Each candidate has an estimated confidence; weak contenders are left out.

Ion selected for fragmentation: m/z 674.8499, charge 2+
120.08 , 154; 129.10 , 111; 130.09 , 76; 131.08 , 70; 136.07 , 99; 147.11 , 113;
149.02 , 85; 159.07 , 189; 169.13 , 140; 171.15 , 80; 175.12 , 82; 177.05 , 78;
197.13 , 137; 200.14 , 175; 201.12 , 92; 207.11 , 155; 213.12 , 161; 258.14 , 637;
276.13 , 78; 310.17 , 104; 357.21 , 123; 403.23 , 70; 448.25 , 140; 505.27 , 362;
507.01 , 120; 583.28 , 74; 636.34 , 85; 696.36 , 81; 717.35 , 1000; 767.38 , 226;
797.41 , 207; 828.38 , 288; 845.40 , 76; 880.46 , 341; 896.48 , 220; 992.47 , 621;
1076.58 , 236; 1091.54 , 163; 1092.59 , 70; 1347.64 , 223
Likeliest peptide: SAVVFQPDGPGFK
Assignment confidence: firm
Modified residues: none; Chemical formula: C63H93N15O18; Monoisotopic mass: 1347.6823 Da; Precursor error: +2.2 ppm; Explained intensity: 56%; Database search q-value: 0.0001; Neutral mass: 1347.685 Da; Stretches of unproven order: S1-A2, P7-D8, P10-F12
Explained peaks: y1 = 147.11 | y4 = 448.25 | y5 = 505.27 | y7 = 717.35 | y8 = 845.40 | y9 = 992.47 | y10 = 1091.54 | b2 = 159.07 | b3 = 258.14 | b4 = 357.21 | y1-H2O = 129.10 | y1-NH3 = 130.09 | y8-NH3 = 828.38 | a2 = 131.08 | int(FQ) = 276.13 | immonium F = 120.08

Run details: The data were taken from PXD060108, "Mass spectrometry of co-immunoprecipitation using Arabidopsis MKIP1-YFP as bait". The sample material stems from Arabidopsis thaliana. The sample: strain: Col-0; extract: anti-YFP co-immunoprecipitate. The sample was digested using trypsin. Tandem mass spectra were obtained on Q Exactive. The software merged each recognised isotope cluster into one peak at charge 1.